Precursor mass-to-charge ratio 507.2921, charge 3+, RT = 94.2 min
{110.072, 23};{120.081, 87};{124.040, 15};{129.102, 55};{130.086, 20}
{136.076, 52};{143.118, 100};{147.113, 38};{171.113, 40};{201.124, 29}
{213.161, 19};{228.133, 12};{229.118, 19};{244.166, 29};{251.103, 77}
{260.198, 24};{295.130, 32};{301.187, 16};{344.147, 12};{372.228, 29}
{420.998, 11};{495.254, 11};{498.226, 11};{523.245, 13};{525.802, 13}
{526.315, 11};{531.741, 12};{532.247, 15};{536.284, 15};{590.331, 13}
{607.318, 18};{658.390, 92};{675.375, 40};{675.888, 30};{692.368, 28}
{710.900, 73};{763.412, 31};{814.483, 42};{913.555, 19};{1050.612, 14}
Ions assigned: 110.072 imm(H) | 120.081 imm(F) | 129.102 y_1-H2O | 130.086 y_1-NH3 | 143.118 a_2 | 147.113 y_1 | 171.113 b_2 | 228.133 b_3 | 260.198 y_2 | 525.802 y_9++ | 590.331 y_10++ | 607.318 b_6 | 658.390 y_6 | 675.375 y_12++ | 710.900 y_13++ | 814.483 y_7 | 913.555 y_8 | 1050.612 y_9
Assignment: VAGIEHVK(+27.99)PPGFIK
Assignment confidence: 90%
Competing matches: -
Modified residues: formylation on K8 | Precursor mass error: -0.9 ppm | Explained intensity: 58% | Bond coverage: 10 of 13 | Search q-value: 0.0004 | Protein: Succinate/fumarate mitochondrial transporter (SFC1, P33303) | Position in protein: 44-57 | Observed mass: 1518.854 Da | Residues whose order the peaks leave open: P9-F12

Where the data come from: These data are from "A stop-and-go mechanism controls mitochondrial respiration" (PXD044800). The sample comes from Saccharomyces cerevisiae. Mitochondria solubilised in digitonin for blue-native PAGE slices, or in Laemmli buffer for SDS-PAGE sections; in-gel tryptic digestion; nano-LC C18 reversed phase; Orbitrap Exploris 480, positive mode, data-dependent HCD MS/MS, label-free. Recorded for this sample: material: mitochondria. Cleavage enzyme: trypsin. MS used: Orbitrap Exploris 480.